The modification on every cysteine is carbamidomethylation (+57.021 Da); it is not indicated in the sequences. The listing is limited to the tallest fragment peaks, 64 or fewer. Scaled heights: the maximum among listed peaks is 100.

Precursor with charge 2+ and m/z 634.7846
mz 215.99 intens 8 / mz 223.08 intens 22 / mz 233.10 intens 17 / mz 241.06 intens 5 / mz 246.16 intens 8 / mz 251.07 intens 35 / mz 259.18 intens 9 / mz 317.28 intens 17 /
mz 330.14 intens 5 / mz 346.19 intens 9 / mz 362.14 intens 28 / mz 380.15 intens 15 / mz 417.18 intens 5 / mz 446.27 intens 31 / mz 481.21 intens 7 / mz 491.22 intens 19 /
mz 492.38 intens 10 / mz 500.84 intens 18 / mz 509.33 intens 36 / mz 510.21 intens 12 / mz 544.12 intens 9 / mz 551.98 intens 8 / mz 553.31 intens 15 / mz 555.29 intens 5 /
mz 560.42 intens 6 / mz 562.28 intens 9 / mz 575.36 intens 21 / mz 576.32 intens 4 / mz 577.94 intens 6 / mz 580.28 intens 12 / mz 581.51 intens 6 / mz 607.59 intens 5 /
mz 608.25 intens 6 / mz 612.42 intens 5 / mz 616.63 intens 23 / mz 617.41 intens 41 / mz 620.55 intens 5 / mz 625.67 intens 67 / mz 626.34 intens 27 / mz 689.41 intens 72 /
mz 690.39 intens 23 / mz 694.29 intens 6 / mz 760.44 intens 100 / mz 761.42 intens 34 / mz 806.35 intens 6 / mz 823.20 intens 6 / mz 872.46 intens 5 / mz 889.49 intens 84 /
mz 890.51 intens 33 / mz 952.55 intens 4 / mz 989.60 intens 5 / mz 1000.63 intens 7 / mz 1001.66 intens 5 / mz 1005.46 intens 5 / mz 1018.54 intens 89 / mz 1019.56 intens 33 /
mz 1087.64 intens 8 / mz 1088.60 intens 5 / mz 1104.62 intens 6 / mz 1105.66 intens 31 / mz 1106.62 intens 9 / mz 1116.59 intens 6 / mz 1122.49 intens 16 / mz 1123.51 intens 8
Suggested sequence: YSEEANEEAVK (99%)
Mods: none
Share of listed intensity explained: 81%
Protein: Uncharacterized protein (Tb04.2L9.550, Q581U4)
Precursor neutral mass: 1267.555 Da
Fragment assignments: 760.44: y7 | 1018.54: y9 | 889.49: y8 | 689.41: y6 | 625.67: p-H2O++ | 509.33: b4 | 251.07: b2 | 761.42: y7 isotope | 1019.56: y9 isotope | 890.51: y8 isotope | 1105.66: y10 | 446.27: y4 | 362.14: b3-H2O | 690.39: y6 isotope | 223.08: a2 | 575.36: y5 | 491.22: b4-H2O | 500.84: y9-H2O++ | 317.28: y3 | 233.10: b2-H2O | 1122.49: b10 | 553.31: y10++ | 380.15: b3 | 510.21: b4 isotope | 580.28: b5 | 1106.62: y10 isotope | 562.28: b5-H2O | 1123.51: b10 isotope | 246.16: y2 | 1087.64: y10-H2O | 481.21: a4 | 1000.63: y9-H2O | 694.29: b6 | 1104.62: b10-H2O | 806.35: b7-NH3 | 872.46: y8-NH3 | 1005.46: b9-H2O | 1001.66: y9-H2O isotope | 952.55: b8 | 576.32: y5 isotope

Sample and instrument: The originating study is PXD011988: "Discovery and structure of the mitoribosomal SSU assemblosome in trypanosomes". Derived from Trypanosoma brucei brucei TREU927. The sample: strain: TREU927; material: affinity-purified mitoribosomal small subunit assembly intermediate. The peptides come from proteins digested with trypsin. MS/MS acquired on LTQ Orbitrap Elite. Fragment m/z values are accurate only to about 0.5.